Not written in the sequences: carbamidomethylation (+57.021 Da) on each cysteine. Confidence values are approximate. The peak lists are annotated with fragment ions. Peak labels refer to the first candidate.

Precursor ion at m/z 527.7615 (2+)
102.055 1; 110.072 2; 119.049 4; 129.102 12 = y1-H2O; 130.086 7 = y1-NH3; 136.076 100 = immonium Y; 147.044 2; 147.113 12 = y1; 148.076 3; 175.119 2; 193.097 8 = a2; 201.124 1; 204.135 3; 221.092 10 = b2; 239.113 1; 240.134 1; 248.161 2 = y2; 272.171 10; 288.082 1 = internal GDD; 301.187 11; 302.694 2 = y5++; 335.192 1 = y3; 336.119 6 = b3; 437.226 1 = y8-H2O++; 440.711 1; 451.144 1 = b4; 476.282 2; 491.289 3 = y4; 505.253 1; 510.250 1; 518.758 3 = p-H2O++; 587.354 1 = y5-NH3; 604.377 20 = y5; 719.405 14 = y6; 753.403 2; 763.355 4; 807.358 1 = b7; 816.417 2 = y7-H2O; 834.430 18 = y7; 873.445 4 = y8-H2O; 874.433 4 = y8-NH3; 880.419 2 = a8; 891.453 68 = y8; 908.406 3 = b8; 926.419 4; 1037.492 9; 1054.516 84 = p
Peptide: YGDDLRSTK 0.99
Calculated mass: 1053.5091 Da
Bond coverage: 8 of 8
Precursor neutral mass: 1053.508 Da

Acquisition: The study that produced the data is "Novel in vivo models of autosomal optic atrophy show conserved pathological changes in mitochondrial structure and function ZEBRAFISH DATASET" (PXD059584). The sample is from Danio rerio. Experimental condition: material: larval heads. Proteins were cut into peptides with trypsin. Tandem mass spectra were obtained on Q Exactive. The software merged each recognised isotope cluster into one peak at charge 1.